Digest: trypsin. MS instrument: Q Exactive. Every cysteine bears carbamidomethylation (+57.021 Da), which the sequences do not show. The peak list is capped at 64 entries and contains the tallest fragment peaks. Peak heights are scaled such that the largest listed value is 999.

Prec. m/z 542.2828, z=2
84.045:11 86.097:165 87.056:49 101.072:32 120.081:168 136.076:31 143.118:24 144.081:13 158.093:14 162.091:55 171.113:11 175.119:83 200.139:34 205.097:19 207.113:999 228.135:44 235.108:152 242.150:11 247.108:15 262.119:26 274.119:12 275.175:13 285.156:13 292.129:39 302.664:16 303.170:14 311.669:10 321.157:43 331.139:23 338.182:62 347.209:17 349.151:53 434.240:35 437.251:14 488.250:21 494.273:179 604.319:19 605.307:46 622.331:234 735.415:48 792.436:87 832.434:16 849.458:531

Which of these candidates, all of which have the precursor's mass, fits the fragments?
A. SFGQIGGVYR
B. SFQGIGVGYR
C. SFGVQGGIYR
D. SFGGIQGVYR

Final answer: D, SFGGIQGVYR.

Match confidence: near certain, 99%
What each peak is: immonium Q-NH3 (84.045) | immonium L/I (86.097) | immonium Q (101.072) | immonium F (120.081) | immonium Y (136.076) | GI-CO internal (143.118) | y1-NH3 (158.093) | GI internal (171.113) | y1 (175.119) | FG internal (205.097) | a2 (207.113) | GGI internal (228.135) | b2 (235.108) | IQ internal (242.150) | FGG internal (262.119) | b3-H2O (274.119) | QGV internal (285.156) | b3 (292.129) | y5++ (311.669) | y2-NH3 (321.157) | b4-H2O (331.139) | y2 (338.182) | b4 (349.151) | y3 (437.251) | y4 (494.273) | y5-NH3 (605.307) | y5 (622.331) | y6 (735.415) | y7 (792.436) | y8-NH3 (832.434) | y8 (849.458)